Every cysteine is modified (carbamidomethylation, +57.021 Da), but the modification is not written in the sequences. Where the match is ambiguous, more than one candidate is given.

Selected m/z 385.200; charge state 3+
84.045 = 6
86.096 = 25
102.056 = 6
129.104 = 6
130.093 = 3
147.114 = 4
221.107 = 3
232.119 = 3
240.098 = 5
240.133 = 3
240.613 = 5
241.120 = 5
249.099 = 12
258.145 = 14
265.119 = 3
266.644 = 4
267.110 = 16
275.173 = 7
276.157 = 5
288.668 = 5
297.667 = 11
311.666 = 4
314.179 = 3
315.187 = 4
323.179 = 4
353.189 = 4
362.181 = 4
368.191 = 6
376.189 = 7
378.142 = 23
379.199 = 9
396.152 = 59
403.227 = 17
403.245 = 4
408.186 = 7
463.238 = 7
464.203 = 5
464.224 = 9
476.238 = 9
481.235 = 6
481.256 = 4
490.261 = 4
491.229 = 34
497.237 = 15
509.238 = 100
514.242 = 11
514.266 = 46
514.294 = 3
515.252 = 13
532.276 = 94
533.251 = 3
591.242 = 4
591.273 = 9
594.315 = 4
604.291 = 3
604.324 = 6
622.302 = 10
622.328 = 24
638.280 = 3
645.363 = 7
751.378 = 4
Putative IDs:
1. EHELLEQQK, confident, 99%
Mods: none | Formula: C49H80N14O18 | Protein: Splicing factor 3B subunit 2 (SF3B2, Q13435) | Organism: Homo sapiens | Observed mass: 1152.578 Da
Assigned peaks: b(4) 509.24; y(4) 532.28; b(3) 396.15; y(4)-H2O 514.27; b(4)-H2O 491.23; imm L/I 86.10; b(5) 622.33; b(3)-H2O 378.14; y(3) 403.23; b(2) 267.11; y(2)-NH3 258.15; y(4)-NH3 515.25; b(2)-H2O 249.10; p-H2O^3 379.20; b(6)^2 376.19; y(2) 275.17; y(5) 645.36; imm E-H2O 84.05; a(1) 102.06; y(1)-H2O 129.10; b(5)-H2O 604.32; y(4)^2 266.64; y(5)^2 323.18; b(6) 751.38; y(1) 147.11; b(5)^2 311.67; y(5)-H2O^2 314.18

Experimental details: The sample analysed here came from Homo sapiens. Conditions of this sample: strain: 201B7 induced pluripotent stem cell line (passage 32); material: cell lysate tryptic digest. enzyme=trypsin. Measured on TripleTOF 5600.